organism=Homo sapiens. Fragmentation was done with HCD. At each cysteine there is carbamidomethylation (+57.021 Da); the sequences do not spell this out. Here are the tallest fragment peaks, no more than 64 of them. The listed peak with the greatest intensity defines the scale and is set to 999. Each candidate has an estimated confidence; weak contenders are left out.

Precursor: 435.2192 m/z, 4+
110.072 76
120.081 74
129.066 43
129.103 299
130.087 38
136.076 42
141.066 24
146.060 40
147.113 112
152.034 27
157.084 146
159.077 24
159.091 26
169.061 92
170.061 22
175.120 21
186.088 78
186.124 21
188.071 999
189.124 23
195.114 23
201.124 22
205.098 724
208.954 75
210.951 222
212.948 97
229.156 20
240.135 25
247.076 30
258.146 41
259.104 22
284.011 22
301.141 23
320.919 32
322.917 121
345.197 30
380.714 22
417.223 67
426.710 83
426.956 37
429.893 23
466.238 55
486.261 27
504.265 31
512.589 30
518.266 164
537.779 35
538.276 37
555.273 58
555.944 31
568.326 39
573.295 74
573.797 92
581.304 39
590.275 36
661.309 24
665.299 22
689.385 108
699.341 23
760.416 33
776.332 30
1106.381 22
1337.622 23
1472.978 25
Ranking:
1. GQGVNHAADQAGKEVEK (99%)
Modifications: none | Elemental formula: C71H116N24O27 | Calculated mass: 1736.8442 Da | Share of listed intensity explained: 29% | From protein: Suprabasin (SBSN, Q6UWP8) | Protein's organism: Homo sapiens | Neutral mass: 1736.848 Da
Explained peaks: {"immonium H": 110.072, "y1-H2O": 129.103, "y1-NH3": 130.087, "y1": 147.113, "b2-NH3": 169.061, "b2": 186.088, "y2-H2O": 258.146, "y6++": 345.197, "y7++": 380.714, "y13+++": 466.238, "y4-H2O": 486.261, "y4": 504.265, "y15+++": 518.266, "y10++": 537.779, "y10++ 13C": 538.276, "y11++": 573.295, "y11++ 13C": 573.797, "y6": 689.385, "y7": 760.416}